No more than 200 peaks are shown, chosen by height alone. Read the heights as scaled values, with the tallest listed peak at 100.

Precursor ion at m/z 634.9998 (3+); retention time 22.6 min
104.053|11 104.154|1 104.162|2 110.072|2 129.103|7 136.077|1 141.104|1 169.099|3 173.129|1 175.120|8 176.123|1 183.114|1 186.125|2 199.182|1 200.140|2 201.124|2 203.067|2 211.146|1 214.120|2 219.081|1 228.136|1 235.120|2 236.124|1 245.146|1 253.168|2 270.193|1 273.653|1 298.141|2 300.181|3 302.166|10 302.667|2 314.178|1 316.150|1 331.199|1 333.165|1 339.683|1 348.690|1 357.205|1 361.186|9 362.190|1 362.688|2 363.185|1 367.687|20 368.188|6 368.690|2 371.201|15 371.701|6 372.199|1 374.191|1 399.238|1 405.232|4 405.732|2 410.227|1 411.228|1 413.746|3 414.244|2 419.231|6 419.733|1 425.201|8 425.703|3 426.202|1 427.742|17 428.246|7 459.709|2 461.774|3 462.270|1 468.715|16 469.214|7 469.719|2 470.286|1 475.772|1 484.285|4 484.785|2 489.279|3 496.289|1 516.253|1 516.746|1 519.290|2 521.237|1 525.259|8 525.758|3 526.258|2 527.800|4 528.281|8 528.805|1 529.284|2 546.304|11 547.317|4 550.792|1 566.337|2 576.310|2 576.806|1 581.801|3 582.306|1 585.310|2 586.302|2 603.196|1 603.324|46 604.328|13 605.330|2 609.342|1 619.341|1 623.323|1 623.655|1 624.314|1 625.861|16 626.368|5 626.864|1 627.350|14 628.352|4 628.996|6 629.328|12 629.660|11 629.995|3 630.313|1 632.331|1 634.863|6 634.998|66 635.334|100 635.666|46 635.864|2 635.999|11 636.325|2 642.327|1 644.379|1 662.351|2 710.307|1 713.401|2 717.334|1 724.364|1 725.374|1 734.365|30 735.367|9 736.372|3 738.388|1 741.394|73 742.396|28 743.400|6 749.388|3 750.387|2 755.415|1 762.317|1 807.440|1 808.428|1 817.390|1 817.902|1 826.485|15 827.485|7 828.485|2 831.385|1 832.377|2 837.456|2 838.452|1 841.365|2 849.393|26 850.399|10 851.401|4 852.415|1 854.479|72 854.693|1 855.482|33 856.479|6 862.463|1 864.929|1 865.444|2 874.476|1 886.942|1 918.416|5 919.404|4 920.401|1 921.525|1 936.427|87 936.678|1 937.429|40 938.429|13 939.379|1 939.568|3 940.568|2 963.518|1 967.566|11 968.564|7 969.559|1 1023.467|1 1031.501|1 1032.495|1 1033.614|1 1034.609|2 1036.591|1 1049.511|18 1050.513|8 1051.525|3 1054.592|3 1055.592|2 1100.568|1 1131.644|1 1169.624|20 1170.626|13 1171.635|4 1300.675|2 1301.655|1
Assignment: LREEVNLLSDMGGKGER
How sure: 99%
Elemental formula: C78H135N25O28S
Explained intensity: 90%
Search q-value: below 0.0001
Protein: RNA-binding protein KhpB (khpB, A0A4P6HI69)
Location: 57-73
Peak labels:
* 104.053 = imm(M)
* 173.129 = int LS-CO
* 175.120 = y1
* 176.123 = y1+i
* 183.114 = int LS-H2O
* 186.125 = int GK
* 200.140 = int NL-CO
* 201.124 = int LS
* 203.067 = int SD
* 214.120 = int VN
* 228.136 = int NL
* 245.146 = y4(2+)
* 253.168 = b2-NH3
* 270.193 = b2
* 273.653 = y5(2+)
* 298.141 = int LSD-H2O
* 302.166 = y6(2+)
* 302.667 = y6(2+)+i
* 314.178 = b5(2+)
* 316.150 = int LSD
* 361.186 = y3
* 362.190 = y3+i
* 362.688 = b6-NH3(2+)
* 367.687 = y7(2+)
* 368.188 = y7(2+)+i
* 368.690 = y7(2+)+2i
* 371.201 = b6(2+)
* 371.701 = b6(2+)+i
* 374.191 = int MGGK
* 399.238 = b3
* 419.231 = b7-NH3(2+)
* 419.733 = b7-NH3(2+)+i
* 425.201 = y8(2+)
* 425.703 = y8(2+)+i
* 426.202 = y8(2+)+2i
* 427.742 = b7(2+)
* 428.246 = b7(2+)+i
* 459.709 = y9-H2O(2+)
* 468.715 = y9(2+)
* 469.214 = y9(2+)+i
* 469.719 = y9(2+)+2i
* 475.772 = b8-NH3(2+)
* 484.285 = b8(2+)
* 484.785 = b8(2+)+i
* 489.279 = y4
* 516.253 = y10-H2O(2+)
* 516.746 = y10-NH3(2+)
* 519.290 = b9-NH3(2+)
* 525.259 = y10(2+)
* 525.758 = y10(2+)+i
* 526.258 = y10(2+)+2i
* 527.800 = b9(2+)
* 528.281 = b4
* 529.284 = b4+i
* 546.304 = y5
* 576.310 = b10-H2O(2+)
* 576.806 = b10-H2O(2+)+i
* 581.801 = y11(2+)
* 582.306 = y11(2+)+i
* 585.310 = b10(2+)
* 586.302 = y6-NH3
* 603.324 = y6
* 604.328 = y6+i
* 605.330 = y6+2i
* 609.342 = b5-H2O
* 627.350 = b5
* 628.352 = b5+i
* 628.996 = precursor-H2O(3+)
* 629.328 = precursor-NH3(3+)
* 629.660 = precursor-NH3(3+)+i
* 629.995 = precursor-NH3(3+)+2i
* 630.313 = y12-NH3(2+)
* 634.998 = precursor(3+)
* 635.334 = precursor(3+)+i
* 635.666 = precursor(3+)+2i
* 635.999 = precursor(3+)+3i
* 642.327 = b11-NH3(2+)
* 713.401 = a6
* 717.334 = y7-NH3
* 724.364 = b6-NH3
* 725.374 = b6-NH3+i
* 734.365 = y7
* 735.367 = y7+i
* 736.372 = y7+2i
* 741.394 = b6
* 742.396 = b6+i
* 743.400 = b6+2i
* 826.485 = a7
* 827.485 = a7+i
* 828.485 = a7+2i
* 831.385 = y8-H2O
* 837.456 = b7-NH3
* 838.452 = b7-NH3+i
* 849.393 = y8
* 850.399 = y8+i
* 851.401 = y8+2i
* 854.479 = b7
* 855.482 = b7+i
* 856.479 = b7+2i
* 886.942 = y16-NH3(2+)
* 918.416 = y9-H2O
* 919.404 = y9-NH3
* 920.401 = y9-NH3+i
* 936.427 = y9
* 937.429 = y9+i
* 938.429 = y9+2i
* 939.568 = a8
* 940.568 = a8+i
* 967.566 = b8
* 968.564 = b8+i
* 969.559 = b8+2i
* 1031.501 = y10-H2O
* 1036.591 = b9-H2O
* 1049.511 = y10
* 1050.513 = y10+i
* 1051.525 = y10+2i
* 1054.592 = b9
* 1055.592 = b9+i
* 1169.624 = b10
* 1170.626 = b10+i
* 1171.635 = b10+2i
* 1300.675 = b11

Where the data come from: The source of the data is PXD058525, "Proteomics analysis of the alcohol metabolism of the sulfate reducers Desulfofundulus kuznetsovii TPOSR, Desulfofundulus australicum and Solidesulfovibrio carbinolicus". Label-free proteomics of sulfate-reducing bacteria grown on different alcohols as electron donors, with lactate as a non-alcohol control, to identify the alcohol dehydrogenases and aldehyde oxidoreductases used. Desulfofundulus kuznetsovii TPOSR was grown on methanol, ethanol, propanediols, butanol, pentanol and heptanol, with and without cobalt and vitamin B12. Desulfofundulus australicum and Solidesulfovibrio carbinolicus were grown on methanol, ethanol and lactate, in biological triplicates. Conditions of this sample: material: cells; genotype: wild type; treatment: electron donor: ethanol; dose: 20 mM; medium: sulfate basal medium with cobalt and vitamin B12; time: mid-exponential phase. Protease: trypsin. Instrument and fragmentation method: Orbitrap Exploris 480, HCD.